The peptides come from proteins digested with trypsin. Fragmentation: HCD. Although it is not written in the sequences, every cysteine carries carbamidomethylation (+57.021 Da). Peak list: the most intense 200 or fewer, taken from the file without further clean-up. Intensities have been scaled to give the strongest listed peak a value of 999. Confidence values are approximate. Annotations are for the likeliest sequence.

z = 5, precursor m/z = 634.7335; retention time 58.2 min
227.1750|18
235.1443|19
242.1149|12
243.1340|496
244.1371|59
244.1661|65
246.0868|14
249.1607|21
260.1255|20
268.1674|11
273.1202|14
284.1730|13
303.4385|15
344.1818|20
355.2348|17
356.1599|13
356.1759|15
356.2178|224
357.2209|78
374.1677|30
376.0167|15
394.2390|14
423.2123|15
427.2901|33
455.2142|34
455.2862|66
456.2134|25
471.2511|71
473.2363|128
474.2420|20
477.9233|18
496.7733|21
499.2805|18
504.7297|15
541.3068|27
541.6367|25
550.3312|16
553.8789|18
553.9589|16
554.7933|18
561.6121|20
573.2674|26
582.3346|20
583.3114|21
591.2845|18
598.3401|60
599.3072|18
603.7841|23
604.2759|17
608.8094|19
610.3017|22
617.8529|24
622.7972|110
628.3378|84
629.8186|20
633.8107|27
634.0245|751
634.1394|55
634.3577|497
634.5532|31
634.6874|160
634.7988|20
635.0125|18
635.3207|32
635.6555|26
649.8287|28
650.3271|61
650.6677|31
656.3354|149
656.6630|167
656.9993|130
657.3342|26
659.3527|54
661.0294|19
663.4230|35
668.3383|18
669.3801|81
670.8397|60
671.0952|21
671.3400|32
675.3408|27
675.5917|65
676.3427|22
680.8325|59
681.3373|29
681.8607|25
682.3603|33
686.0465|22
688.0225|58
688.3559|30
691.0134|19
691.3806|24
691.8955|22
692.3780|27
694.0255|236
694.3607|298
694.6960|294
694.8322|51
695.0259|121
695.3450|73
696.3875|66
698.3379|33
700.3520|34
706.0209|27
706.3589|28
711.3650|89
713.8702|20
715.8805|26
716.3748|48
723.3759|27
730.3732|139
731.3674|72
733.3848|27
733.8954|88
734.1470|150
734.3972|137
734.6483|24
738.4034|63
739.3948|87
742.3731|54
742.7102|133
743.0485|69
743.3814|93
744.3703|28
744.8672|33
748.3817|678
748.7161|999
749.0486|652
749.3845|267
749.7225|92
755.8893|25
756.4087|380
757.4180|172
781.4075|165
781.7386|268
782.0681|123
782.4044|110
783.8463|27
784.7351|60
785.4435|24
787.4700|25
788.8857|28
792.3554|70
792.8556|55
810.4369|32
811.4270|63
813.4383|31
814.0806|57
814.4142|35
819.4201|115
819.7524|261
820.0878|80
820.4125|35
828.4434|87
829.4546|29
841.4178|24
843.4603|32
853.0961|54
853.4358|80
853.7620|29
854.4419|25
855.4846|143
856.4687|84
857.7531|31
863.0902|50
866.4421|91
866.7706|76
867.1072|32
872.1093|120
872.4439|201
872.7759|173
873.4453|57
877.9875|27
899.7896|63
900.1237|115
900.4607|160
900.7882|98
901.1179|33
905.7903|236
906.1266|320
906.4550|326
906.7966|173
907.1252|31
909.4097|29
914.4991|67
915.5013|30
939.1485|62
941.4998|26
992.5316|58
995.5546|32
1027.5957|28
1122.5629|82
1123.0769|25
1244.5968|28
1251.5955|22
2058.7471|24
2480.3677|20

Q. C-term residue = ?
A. Lysine [K].

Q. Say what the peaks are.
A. 284.1730 y2, 598.3401 y5, 669.3801 y6, 756.4087 y7, 855.4846 y8, 992.5316 y9, 496.7733 y9(2+), 656.3354 y17(3+), 694.0255 y18(3+), 748.3817 y19(3+), 781.4075 y20(3+), 819.4201 y21(3+), 853.0961 y22(3+), 872.1093 y23(3+), 905.7903 y24(3+), 243.1340 b2, 356.2178 b3, 455.2862 b4, 828.4434 b8, 738.4034 y7-H2O, 739.3948 y7-NH3, 696.3875 b7-H2O, 810.4369 b8-H2O, 811.4270 b8-NH3, 877.9875 b16-H2O(2+), 427.2901 a4, 242.1149 TGT-H2O internal, 260.1255 TGT internal, 273.1202 GTN internal, 374.1677 TGTN internal, 244.1371 b2 13C, 357.2209 b3 13C, 694.3607 y18(3+) 13C, 694.6960 y18(3+) 13C2, 695.0259 y18(3+) 13C3, 748.7161 y19(3+) 13C, 749.0486 y19(3+) 13C2, 749.3845 y19(3+) 13C3, 757.4180 y7 13C, 781.7386 y20(3+) 13C, 782.0681 y20(3+) 13C2, 782.4044 y20(3+) 13C3, 819.7524 y21(3+) 13C, 820.0878 y21(3+) 13C2, 853.4358 y22(3+) 13C, 872.4439 y23(3+) 13C, 872.7759 y23(3+) 13C2, 906.1266 y24(3+) 13C, 906.4550 y24(3+) 13C2, 906.7966 y24(3+) 13C3

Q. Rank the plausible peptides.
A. LELVTGTNVYITRAQLMNCHVSAGTRHK
How sure: 99%

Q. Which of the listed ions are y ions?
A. y2, y5, y6, y7, y8, y9, y17, y18, y19, y20, y21, y22, y23 and y24.

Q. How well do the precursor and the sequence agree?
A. Using the theoretical m/z of 634.7330, one obtains an error of +0.8 ppm.

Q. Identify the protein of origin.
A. Nucleus accumbens-associated protein 1 (NACC1, Q96RE7), residues 369 to 396.

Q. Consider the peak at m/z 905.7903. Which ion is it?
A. At m/z 905.7903: y24(3+), corresponding to the last 24 residues (TGTNVYITRAQLMNCHVSAGTRHK), charge 3+.